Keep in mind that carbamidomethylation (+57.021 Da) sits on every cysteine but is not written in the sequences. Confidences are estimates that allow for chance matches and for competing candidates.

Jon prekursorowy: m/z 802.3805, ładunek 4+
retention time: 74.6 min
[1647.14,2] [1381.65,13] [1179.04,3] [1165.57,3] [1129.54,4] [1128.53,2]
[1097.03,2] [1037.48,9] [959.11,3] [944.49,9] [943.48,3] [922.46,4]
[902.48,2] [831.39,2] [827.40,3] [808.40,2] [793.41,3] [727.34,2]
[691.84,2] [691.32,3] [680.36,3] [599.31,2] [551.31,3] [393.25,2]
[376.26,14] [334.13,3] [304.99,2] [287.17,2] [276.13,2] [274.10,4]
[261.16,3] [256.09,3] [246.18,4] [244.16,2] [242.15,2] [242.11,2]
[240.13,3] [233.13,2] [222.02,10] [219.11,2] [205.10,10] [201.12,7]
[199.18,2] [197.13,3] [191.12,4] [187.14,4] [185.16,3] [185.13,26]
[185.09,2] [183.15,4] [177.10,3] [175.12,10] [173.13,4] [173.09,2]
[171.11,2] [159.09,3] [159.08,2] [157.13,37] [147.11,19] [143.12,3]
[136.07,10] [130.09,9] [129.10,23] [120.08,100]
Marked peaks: 147.11: y1; 246.18: y2; 393.25: y3; 197.13: y3²⁺; 551.31: y5; 680.36: y6; 808.40: y7; 922.46: y8; 1037.48: y9; 1165.57: y10; 1381.65: y12; 691.32: y12²⁺; 1128.53: y20²⁺; 1179.04: y21²⁺; 185.13: b2; 129.10: y1-H2O; 130.09: y1-NH3; 831.39: b8-H2O; 157.13: a2; 143.12: internal-AV-CO; 159.08: internal-GT; 171.11: internal-AV; 173.09: internal-TA; 173.13: internal-SL-CO; 177.10: internal-FG-CO; 191.12: internal-AF-CO; 201.12: internal-SL; 205.10: internal-FG; 219.11: internal-AF; 256.09: internal-GES-H2O; 274.10: internal-GES; 276.13: internal-AFG; 120.08: Imm-F
Candidate: LAFGESLMTHAM(ox)TFTAVSEKDNQEGTFVK selected as M+1
Probability: 0.85
PTMs: oxidation on M12
Monoisotopic mass: 3204.5108 Da
Matched intensity: 73%
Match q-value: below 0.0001
Organism: Mus musculus
Observed mass: 3205.493 Da (M+1 peak)

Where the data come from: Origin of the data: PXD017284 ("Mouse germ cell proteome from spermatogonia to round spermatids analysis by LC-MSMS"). Organism(s): Mus musculus. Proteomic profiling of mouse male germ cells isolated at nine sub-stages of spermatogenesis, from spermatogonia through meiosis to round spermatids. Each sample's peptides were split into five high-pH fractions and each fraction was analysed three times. Conditions of this sample: material: male germ cells; fraction: fraction 4. Digest: trypsin. Measured on Q Exactive HF (HCD).